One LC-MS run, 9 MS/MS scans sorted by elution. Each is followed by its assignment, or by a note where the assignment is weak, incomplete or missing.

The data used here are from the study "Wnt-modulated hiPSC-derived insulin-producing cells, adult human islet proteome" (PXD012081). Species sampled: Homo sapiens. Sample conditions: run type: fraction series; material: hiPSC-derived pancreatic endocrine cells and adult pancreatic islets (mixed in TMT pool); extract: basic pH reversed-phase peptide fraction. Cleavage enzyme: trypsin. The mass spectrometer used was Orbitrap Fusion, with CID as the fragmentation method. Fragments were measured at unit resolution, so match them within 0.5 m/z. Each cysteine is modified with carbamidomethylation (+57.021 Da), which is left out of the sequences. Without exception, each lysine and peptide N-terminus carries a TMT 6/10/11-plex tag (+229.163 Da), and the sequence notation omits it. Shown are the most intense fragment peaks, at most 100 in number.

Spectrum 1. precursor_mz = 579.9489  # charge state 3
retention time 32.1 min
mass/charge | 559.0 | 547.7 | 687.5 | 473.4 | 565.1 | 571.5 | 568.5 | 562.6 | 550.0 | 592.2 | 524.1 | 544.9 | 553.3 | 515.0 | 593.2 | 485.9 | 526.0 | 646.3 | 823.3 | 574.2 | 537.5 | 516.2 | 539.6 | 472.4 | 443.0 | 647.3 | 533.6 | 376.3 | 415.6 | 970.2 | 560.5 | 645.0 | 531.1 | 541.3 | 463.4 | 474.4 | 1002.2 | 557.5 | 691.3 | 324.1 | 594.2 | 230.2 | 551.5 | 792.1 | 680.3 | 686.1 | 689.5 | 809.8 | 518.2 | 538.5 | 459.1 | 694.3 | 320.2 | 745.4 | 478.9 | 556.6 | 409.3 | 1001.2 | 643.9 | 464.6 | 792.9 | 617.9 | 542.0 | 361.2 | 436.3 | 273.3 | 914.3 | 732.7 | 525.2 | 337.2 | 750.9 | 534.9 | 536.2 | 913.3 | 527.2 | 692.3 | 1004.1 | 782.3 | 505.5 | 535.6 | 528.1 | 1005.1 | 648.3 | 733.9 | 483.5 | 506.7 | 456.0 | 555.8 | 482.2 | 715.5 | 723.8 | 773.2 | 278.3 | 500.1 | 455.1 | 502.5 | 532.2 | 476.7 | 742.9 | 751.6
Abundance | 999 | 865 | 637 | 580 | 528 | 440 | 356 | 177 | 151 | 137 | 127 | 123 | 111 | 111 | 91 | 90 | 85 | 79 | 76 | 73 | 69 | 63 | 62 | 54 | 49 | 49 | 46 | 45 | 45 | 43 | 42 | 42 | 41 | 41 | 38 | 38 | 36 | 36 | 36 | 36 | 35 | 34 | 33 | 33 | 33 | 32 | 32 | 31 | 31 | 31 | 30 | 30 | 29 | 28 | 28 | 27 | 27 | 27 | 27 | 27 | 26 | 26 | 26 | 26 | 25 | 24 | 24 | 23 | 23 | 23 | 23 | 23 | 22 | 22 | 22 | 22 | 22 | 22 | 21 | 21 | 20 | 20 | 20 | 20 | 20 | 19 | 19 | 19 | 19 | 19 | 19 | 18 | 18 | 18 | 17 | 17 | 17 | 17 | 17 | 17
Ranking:
* QCQPSDTVCASVR picked at isotope +1 | 0.55
Precursor neutral mass: 1736.825 Da (M+1 peak)
Peak assignments: 361.2: y3, 473.4: b6^2+, 515.0: b7-H2O^2+, 518.2: b2, 524.1: b7^2+, 592.2: y5, 646.3: b3, 691.3: y6

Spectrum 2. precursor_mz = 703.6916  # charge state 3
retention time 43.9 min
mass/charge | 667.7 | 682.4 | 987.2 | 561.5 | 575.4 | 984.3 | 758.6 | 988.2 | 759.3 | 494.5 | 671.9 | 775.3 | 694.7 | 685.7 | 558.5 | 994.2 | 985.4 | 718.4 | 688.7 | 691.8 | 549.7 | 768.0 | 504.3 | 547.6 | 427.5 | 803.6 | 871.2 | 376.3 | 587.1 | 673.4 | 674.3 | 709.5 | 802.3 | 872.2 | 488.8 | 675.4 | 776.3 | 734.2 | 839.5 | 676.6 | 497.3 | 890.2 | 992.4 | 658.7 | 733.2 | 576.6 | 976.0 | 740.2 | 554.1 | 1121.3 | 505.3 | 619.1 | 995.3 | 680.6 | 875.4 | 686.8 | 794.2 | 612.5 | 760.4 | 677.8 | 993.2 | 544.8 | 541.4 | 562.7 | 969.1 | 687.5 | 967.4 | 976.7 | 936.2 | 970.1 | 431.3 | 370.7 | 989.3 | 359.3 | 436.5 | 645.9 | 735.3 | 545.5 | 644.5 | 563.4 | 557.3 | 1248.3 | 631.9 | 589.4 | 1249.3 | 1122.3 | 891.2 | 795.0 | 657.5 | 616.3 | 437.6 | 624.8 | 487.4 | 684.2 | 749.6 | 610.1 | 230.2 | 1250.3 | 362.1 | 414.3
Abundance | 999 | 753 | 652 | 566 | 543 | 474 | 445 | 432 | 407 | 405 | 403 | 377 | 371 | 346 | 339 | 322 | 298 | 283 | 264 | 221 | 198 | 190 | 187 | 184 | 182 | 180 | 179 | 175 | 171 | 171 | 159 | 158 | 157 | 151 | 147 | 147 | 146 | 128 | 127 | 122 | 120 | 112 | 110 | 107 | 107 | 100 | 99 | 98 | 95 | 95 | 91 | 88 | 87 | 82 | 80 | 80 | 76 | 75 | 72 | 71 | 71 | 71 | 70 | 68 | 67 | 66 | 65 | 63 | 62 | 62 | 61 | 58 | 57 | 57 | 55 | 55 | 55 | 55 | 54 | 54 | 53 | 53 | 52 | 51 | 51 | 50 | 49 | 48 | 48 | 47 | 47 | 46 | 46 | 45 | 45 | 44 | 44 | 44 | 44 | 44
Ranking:
* NTDQASM[Oxidation]PEN[Deamidated]TVAQK | 0.75
* N[Deamidated]TDQASM[Oxidation]PENTVAQK | 0.20
The doubt is over which residue is modified.
Precursor neutral mass: 2108.053 Da
Peak assignments, taking the likeliest candidate: 359.3: y1-NH3, 376.3: y1, 487.4: y2-NH3, 497.3: b7^2+, 504.3: y2, 557.3: y3-H2O, 575.4: y3, 657.5: y4-NH3, 658.7: b10-H2O^2+, 667.7: b10^2+, 709.5: b11-H2O^2+, 718.4: b11^2+, 759.3: b5, 760.4: b5 isotope, 768.0: b12^2+, 775.3: y12^2+ or y5, 803.6: b13^2+

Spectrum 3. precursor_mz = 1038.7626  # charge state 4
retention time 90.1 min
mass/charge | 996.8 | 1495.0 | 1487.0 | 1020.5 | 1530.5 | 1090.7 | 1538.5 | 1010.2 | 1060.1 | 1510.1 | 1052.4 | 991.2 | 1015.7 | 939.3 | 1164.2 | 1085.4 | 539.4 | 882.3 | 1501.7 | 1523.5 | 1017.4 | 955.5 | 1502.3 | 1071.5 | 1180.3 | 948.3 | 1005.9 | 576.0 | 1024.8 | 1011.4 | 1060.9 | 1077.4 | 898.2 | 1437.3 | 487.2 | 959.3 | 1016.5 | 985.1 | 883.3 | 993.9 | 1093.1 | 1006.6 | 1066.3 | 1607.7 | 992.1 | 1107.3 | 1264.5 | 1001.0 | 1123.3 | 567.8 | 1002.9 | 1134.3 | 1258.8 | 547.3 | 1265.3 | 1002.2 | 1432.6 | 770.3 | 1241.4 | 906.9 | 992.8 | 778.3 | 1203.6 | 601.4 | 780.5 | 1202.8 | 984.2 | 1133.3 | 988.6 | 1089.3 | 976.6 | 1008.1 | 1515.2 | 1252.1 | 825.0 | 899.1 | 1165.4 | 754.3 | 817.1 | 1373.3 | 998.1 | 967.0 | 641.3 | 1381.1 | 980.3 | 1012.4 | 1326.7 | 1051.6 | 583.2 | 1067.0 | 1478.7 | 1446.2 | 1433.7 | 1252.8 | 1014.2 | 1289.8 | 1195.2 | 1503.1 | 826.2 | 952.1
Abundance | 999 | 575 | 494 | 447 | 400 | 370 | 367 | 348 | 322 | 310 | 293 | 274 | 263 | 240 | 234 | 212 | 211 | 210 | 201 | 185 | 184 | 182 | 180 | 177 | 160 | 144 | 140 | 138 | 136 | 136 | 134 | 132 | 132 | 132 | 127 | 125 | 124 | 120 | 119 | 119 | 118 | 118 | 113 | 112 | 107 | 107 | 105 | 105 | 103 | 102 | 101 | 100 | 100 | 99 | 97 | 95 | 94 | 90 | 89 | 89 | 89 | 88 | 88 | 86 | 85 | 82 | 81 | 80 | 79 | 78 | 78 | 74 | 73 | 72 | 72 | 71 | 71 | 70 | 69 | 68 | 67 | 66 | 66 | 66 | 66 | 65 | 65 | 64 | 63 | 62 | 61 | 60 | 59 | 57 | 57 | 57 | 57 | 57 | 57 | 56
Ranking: not identified
Precursor neutral mass: 4151.021 Da

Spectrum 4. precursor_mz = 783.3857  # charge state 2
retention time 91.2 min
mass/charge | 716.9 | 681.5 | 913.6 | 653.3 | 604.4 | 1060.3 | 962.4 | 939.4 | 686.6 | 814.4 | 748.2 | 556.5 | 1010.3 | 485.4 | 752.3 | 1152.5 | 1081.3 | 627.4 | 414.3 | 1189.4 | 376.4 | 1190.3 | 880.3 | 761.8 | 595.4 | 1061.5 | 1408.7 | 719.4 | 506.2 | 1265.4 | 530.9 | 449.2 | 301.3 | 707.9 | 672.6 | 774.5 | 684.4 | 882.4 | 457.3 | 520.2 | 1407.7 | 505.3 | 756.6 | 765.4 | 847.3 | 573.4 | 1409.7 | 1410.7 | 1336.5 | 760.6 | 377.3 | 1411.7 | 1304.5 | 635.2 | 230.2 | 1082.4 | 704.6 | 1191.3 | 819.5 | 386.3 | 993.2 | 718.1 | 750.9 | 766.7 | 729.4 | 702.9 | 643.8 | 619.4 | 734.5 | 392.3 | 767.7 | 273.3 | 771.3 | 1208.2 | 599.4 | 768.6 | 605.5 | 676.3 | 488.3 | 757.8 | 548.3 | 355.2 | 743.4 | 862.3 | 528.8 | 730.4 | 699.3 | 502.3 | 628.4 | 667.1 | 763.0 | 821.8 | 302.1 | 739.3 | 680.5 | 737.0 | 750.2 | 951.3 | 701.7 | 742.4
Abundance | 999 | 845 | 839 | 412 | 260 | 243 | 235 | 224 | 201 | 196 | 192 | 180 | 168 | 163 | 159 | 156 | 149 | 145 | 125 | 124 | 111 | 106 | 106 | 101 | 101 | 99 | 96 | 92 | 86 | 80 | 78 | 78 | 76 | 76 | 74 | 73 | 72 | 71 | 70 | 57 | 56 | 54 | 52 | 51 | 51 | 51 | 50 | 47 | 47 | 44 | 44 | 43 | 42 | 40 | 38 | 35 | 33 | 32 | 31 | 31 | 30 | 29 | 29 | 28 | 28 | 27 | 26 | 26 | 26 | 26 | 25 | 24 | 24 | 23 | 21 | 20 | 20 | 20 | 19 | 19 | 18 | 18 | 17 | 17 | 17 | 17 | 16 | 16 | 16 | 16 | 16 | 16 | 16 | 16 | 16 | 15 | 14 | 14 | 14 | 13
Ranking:
* QSQIQVFEDGAD | 0.99
Bonds covered: 6 of 11
Precursor neutral mass: 1564.757 Da
Peak assignments: 506.2: y5, 556.5: b3-NH3, 573.4: b3, 635.2: y6-H2O, 653.3: y6, 686.6: b4, 752.3: y7, 774.5: parent-H2O^2+, 814.4: b5, 880.3: y8, 913.6: b6, 1304.5: b9

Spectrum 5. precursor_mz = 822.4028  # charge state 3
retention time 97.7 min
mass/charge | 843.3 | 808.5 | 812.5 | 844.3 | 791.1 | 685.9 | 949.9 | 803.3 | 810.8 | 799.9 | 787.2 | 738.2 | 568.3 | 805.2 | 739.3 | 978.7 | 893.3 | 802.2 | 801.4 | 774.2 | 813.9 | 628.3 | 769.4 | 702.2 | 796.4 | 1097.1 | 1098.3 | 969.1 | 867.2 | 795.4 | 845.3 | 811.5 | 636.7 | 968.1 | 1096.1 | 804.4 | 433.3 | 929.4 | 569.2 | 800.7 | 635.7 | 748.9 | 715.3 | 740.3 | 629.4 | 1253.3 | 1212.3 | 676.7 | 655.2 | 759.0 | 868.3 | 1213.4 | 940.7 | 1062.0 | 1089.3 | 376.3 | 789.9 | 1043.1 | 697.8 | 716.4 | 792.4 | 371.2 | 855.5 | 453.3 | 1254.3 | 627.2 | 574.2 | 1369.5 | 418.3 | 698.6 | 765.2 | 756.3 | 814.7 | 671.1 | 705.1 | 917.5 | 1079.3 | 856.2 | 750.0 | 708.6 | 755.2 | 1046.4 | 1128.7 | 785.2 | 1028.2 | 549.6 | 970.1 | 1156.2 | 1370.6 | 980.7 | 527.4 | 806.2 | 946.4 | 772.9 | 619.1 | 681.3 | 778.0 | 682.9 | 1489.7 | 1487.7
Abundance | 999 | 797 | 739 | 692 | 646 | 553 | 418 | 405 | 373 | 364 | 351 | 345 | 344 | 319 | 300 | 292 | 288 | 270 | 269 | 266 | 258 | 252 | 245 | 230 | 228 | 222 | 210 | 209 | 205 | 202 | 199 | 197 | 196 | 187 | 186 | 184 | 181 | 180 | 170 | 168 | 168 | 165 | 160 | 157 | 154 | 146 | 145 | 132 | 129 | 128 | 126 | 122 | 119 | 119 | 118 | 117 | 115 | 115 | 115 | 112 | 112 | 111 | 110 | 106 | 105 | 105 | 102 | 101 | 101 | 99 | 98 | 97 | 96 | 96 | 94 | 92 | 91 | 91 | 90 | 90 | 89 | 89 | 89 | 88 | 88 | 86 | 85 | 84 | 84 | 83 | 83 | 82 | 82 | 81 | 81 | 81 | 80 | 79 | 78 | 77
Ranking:
* STPLSQPSAN[Deamidated]GVQTEGLDYDR | 0.95
Bonds covered: 11 of 20
Precursor neutral mass: 2464.187 Da
Peak assignments: 418.3: b2, 453.3: y3, 568.3: y4, 569.2: y4 isotope, 628.3: b4, 635.7: b11^2+, 681.3: y5, 715.3: b5, 738.2: y6, 791.1: b14-H2O^2+, 799.9: b14^2+, 843.3: b6, 844.3: b6 isotope, 867.2: y7, 868.3: y7 isotope, 949.9: b17^2+, 1369.5: b12, 1370.6: b12 isotope

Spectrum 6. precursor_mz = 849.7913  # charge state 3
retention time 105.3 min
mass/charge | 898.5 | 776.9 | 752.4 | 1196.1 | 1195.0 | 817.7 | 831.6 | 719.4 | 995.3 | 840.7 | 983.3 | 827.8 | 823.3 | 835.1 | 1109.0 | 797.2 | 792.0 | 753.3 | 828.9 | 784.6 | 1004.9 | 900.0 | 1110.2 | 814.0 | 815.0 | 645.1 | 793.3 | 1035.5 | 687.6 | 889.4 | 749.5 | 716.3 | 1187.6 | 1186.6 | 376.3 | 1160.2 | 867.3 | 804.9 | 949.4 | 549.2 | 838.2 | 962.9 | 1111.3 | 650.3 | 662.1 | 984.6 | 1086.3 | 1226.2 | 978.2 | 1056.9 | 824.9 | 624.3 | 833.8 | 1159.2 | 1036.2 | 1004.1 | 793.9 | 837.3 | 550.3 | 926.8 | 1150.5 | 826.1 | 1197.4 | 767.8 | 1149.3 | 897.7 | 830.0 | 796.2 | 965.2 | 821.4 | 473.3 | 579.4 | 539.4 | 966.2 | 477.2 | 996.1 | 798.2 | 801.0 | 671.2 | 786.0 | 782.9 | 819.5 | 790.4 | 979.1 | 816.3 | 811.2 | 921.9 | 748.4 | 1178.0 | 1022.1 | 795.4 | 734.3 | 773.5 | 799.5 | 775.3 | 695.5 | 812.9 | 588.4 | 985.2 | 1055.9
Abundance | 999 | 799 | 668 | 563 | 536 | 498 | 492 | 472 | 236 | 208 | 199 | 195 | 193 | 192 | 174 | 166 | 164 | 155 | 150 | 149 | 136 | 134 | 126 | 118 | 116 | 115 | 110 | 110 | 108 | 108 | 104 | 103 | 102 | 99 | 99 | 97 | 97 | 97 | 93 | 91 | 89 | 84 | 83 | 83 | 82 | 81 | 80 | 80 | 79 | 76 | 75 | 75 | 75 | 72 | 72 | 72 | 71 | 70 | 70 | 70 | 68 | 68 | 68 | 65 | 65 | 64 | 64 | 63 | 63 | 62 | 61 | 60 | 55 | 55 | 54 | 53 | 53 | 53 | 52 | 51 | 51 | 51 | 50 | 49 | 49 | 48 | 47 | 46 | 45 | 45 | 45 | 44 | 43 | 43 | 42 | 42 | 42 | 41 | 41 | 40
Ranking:
* TFTAVSEKDDQDGAFTK | 0.99
Bonds covered: 14 of 16
Precursor neutral mass: 2546.352 Da
Peak assignments: 477.2: y2, 624.3: y3, 650.3: b4, 662.1: b8^2+, 719.4: b9^2+, 752.4: y5, 753.3: y5 isotope, 776.9: b10^2+, 792.0: y10^2+, 840.7: b11^2+, 867.3: y6, 889.4: b12-H2O^2+, 898.5: b12^2+, 900.0: y12^2+, 926.8: b13^2+, 949.4: y13^2+, 965.2: b7, 995.3: y7, 996.1: y7 isotope, 1035.5: y15^2+, 1086.3: b16^2+, 1109.0: y16^2+

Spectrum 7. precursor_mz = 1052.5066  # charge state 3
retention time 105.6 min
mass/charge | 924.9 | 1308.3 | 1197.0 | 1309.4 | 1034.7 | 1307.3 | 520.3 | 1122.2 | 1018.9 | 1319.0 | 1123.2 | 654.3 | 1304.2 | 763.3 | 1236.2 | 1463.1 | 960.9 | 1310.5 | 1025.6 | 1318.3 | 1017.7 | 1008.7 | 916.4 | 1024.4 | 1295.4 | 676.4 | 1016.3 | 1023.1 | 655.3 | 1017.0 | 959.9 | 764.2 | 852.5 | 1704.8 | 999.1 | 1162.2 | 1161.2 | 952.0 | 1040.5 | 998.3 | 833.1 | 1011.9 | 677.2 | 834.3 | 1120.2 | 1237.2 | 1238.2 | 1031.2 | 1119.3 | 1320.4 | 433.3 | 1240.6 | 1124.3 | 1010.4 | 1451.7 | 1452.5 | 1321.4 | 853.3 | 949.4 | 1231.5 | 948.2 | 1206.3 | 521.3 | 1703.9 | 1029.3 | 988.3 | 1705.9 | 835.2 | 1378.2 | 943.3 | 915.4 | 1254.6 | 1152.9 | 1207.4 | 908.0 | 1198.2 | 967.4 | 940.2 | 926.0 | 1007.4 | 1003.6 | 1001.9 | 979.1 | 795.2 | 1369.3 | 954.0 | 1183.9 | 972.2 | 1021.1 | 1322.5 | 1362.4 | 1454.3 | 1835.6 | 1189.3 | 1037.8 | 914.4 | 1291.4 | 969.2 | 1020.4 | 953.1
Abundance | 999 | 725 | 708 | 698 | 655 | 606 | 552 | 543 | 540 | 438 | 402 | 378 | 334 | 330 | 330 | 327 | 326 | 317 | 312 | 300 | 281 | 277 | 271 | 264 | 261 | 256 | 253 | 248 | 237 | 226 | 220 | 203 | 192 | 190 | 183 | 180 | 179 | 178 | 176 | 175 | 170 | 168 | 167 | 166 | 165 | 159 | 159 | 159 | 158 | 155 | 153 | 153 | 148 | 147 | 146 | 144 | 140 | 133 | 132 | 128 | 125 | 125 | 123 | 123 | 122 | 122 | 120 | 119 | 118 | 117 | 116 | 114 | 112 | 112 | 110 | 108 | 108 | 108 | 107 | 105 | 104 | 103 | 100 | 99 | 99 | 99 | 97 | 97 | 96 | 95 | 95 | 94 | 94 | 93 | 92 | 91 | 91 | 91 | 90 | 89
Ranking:
* SNCCN[Deamidated]SAVNAPSLVMNSGNNASGVSGK | 0.55
* SN[Deamidated]CCNSAVNAPSLVMNSGNNASGVSGK | 0.35
The doubt is over which residue is modified.
Precursor neutral mass: 3154.498 Da
Peak assignments, taking the likeliest candidate: 433.3: y2, 520.3: y3, 521.3: y3 isotope, 676.4: y5, 763.3: y6, 764.2: y6 isotope, 924.9: y17^2+, 948.2: y8, 959.9: y18^2+, 1017.0: y19^2+, 1018.9: b17^2+, 1024.4: b7, 1119.3: y10, 1197.0: b21^2+, 1240.6: b22^2+, 1291.4: b10-NH3, 1308.3: b10, 1309.4: b10 isotope, 1319.0: b24^2+, 1320.4: y12, 1321.4: y12 isotope, 1451.7: y13, 1704.8: b14, 1705.9: b14 isotope, 1835.6: b15

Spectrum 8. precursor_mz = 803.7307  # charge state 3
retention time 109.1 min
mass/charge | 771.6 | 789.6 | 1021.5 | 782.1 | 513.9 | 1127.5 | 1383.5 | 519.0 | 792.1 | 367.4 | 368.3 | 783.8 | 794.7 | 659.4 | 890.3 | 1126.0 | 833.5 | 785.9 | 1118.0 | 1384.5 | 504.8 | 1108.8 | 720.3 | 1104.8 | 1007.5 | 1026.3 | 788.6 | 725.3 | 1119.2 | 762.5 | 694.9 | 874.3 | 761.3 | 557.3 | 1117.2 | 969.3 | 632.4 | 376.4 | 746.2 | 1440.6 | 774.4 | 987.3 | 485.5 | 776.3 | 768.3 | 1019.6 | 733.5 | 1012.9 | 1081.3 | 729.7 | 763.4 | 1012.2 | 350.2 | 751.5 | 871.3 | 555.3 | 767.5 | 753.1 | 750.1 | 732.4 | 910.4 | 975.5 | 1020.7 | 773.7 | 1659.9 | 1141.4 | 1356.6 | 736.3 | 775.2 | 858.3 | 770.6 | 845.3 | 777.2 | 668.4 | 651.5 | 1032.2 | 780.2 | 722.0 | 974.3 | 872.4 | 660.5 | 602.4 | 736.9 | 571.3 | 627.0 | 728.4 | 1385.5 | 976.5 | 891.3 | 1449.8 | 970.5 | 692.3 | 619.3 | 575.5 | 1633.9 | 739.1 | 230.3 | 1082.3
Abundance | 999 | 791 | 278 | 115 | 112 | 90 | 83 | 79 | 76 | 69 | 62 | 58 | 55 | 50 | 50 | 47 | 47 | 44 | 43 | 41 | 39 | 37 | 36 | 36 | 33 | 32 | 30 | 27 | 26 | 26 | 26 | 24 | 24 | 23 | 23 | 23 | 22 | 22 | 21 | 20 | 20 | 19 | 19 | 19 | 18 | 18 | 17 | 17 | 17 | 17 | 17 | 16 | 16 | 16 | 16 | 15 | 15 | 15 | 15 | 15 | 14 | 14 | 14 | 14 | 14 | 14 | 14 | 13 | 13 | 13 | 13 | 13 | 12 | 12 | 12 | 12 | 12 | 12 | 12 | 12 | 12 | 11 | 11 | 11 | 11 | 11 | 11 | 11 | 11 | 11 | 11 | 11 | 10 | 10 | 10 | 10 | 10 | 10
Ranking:
* QAQYLGMSCDGPFKPDH | 0.99
Bonds covered: 8 of 16
Precursor neutral mass: 2408.170 Da
Peak assignments: 513.9: y7^2+, 557.3: b3, 694.9: y10^2+, 720.3: b4, 725.3: y4, 833.5: b5, 1021.5: b7 or b14^2+, 1108.8: b8, 1127.5: b16^2+, 1383.5: b10, 1384.5: b10 isotope

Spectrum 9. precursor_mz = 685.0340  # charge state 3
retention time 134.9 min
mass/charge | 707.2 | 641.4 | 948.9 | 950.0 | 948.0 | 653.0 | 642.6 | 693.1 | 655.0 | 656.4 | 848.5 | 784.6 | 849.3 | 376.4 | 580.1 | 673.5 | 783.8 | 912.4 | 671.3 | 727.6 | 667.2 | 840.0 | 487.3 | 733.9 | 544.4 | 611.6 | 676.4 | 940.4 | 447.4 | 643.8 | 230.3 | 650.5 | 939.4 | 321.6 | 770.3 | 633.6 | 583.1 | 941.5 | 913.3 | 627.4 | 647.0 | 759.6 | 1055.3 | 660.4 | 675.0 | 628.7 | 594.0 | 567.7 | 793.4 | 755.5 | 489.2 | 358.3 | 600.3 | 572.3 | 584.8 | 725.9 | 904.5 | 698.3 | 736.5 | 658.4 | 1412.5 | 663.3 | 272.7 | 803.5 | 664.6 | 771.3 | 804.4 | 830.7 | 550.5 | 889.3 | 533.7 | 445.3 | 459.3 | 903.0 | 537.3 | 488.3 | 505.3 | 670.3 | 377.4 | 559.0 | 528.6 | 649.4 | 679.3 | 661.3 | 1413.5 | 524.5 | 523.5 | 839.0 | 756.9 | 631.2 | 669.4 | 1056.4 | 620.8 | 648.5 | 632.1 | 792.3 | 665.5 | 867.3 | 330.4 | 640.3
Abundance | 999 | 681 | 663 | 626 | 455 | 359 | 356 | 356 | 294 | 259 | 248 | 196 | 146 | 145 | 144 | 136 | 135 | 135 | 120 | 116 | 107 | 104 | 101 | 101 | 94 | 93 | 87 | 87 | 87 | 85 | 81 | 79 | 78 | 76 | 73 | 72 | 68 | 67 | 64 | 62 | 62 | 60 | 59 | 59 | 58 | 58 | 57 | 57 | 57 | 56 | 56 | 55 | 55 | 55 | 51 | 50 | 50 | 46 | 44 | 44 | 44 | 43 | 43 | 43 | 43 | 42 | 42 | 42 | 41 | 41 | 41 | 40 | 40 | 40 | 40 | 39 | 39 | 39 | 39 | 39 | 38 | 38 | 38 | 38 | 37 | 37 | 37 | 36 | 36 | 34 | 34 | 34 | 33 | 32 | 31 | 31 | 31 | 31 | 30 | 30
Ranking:
* QELAVFCSPEPPAK and a sodium ion in place of a proton (+21.982 Da), position not fixed by the fragments | 0.90
Precursor neutral mass: 2052.080 Da
Peak assignments: 376.4: y1, 377.4: y1 isotope, 447.4: y2, 487.3: b2, 488.3: b2 isotope, 544.4: y3, 641.4: y4, 671.3: b4, 707.2: b10^2+, 727.6: y11^2+, 755.5: b11^2+, 783.8: y12^2+, 848.5: y13^2+